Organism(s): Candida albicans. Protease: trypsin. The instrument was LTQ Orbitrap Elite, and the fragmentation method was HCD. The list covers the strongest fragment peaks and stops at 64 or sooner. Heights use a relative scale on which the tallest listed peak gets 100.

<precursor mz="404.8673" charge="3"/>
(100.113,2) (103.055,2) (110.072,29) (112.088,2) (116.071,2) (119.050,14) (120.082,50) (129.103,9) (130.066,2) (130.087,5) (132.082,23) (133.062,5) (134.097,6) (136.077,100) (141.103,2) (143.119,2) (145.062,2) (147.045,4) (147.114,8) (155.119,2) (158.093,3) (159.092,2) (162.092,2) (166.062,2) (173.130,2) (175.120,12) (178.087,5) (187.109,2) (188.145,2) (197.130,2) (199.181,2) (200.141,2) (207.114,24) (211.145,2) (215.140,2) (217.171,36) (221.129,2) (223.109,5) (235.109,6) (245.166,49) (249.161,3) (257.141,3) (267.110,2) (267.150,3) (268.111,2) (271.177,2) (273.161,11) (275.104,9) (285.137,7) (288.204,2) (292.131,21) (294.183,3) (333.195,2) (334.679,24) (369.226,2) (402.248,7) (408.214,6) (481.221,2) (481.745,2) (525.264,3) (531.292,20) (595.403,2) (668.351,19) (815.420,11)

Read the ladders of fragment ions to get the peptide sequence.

The precursor at m/z 404.8673, charge 3+, has a neutral mass of 1211.580 Da.

Stepping through the y ions from the C-terminus, beginning from water plus a proton (19.018):
y1 175.120: +156.102 = R
y2 288.204: +113.084 = L/I
y3 402.248: +114.044 = N
y4 531.292: +129.044 = E
y5 668.351: +137.059 = H
y6 815.420: +147.069 = F
Whole peptide (MH+) minus the last y ion: 397.17 = an unread stretch

Result: [397.17]FHENLR, incomplete where a mass is shown. Mass does not tell L from I, so L stands for either.

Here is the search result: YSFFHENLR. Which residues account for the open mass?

Gap 397.17 -> YSF (397.164)
The whole peptide comes to 1211.572 Da, against 1211.580 measured.

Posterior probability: 99%
What each peak is: 136.077: imm(Y); 120.082: imm(F); 110.072: imm(H); 207.114: SF-CO internal; 334.679: y5++; 531.292: y4; 668.351: y5; 175.120: y1; 815.420: y6; 402.248: y3; 285.137: FH internal; 408.214: y6++; 235.109: SF internal; 223.109: a2; 158.093: y1-NH3; 525.264: y8++; 257.141: y4-H2O++; 288.204: y2; 267.110: HE internal; 481.745: y7++; 112.088: imm(R-NH3); 271.177: y2-NH3